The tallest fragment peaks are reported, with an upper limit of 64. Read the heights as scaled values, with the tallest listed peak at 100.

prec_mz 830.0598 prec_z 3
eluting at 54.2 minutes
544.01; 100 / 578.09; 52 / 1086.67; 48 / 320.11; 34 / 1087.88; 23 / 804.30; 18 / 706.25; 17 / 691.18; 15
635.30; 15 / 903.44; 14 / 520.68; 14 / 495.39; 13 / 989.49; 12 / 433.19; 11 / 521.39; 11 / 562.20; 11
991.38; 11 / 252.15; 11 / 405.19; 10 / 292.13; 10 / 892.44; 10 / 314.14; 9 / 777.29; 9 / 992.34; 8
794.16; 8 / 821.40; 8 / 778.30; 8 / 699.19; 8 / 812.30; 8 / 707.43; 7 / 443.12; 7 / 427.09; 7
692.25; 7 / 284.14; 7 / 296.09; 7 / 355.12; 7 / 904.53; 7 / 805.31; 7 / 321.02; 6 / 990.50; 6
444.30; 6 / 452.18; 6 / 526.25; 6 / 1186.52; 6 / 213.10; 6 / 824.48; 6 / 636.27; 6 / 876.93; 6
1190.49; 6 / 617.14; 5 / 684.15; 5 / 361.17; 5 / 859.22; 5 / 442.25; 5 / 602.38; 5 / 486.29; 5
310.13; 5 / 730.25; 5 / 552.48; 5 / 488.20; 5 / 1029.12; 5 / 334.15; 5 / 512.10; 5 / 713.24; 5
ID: [Gln->pyro-Glu]-QAHLEELVHNMPDGLDTMIGER
ID confidence: near certain
Formula: C105H166N30O36S2; Calculated monoisotopic mass: 2487.1522 Da; Explained intensity: 39%; Residues whose order the peaks leave open: Q1-H3, P12-D13, G14-L15, T17-I19, G20-R22
Peak assignments: 578.09 = b10^2+; 320.11 = b3; 804.30 = b7; 706.25 = y6; 691.18 = b6; 903.44 = b8; 520.68 = b9^2+; 433.19 = b4; 562.20 = b5; 991.38 = y9; 405.19 = a4; 292.13 = a3; 992.34 = y9 M+1; 821.40 = y7; 707.43 = y6 M+1; 692.25 = b6 M+1; 904.53 = b8 M+1; 805.31 = b7 M+1; 452.18 = b8^2+; 1186.52 = y11-17; 361.17 = y3; 602.38 = y11^2+

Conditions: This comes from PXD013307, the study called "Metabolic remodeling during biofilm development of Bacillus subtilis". The sample originates from Bacillus subtilis subsp. subtilis NCIB 3610 = ATCC 6051 = DSM 10. The sample: strain: NCIB 3610; material: pellicle biofilm cells; time: 28 h. Proteolysis was carried out with trypsin. Method used for fragmentation: HCD. Fragment masses are of low resolution, good to about 0.5 m/z.